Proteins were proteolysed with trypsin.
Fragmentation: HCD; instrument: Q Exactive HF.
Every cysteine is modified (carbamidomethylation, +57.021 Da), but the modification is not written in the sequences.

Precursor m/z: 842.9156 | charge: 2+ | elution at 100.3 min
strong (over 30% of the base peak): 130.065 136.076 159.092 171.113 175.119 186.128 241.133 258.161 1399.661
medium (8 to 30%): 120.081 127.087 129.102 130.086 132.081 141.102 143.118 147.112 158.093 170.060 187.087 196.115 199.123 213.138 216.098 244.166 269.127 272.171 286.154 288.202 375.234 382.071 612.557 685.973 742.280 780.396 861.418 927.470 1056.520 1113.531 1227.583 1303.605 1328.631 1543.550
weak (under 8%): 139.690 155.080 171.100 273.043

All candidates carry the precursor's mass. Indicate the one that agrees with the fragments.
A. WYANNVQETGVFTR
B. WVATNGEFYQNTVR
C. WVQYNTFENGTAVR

B - WVATNGEFYQNTVR. How many b and y ions match? 1 for A, 10 for B and 3 for C.

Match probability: 99%
Assigned peaks:
120.081	immonium F
136.076	immonium Y
143.118	internal-VA-28
158.093	y1-17
159.092	immonium W
171.113	internal-VA
175.119	y1
216.098	internal-TN
258.161	a2
286.154	b2
375.234	y3
780.396	y6
927.470	y7
1056.520	y8
1113.531	y9
1227.583	y10
1328.631	y11
1399.661	y12